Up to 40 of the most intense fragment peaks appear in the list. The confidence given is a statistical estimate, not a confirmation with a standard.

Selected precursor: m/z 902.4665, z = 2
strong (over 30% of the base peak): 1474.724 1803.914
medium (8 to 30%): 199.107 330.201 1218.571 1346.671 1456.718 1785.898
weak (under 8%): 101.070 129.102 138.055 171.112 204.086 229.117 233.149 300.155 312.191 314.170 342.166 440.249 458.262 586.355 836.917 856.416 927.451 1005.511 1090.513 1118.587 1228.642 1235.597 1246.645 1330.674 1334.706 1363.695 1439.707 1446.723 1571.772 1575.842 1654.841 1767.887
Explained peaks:
1803.914 → parent
1474.724 → b12
1346.671 → b11
1456.718 → b12-H2O
330.201 → y3
1218.571 → b10
199.107 → internal PT
1090.513 → b9
233.149 → y2
1446.723 → a12
1575.842 → y13
1571.772 → b13
440.249 → y4-H2O
342.166 → b3
171.112 → internal PT-CO
101.070 → Imm-Q
927.451 → b8
458.262 → y4
314.170 → a3
856.416 → b7
312.191 → y3-H2O
229.117 → internal DI
1334.706 → y11
836.917 → b14^2
586.355 → y5
Proposed peptide: (ac)-ADIQTERAYQKQPTI (very high, 99%)
Formula: C78H126N22O27
Calculated monoisotopic mass: 1802.9163 Da
Intensity explained: 87%
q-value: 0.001
Species: Mus musculus
Precursor neutral mass: 1802.918 Da

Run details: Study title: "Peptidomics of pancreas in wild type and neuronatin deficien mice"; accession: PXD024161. Sample organism: Mus musculus. Experimental condition: material: pancreas; extract: peptides, guanidine HCl extraction and solid phase extraction, reduced and alkylated. No protease was added before measurement. The spectra were recorded on Q Exactive.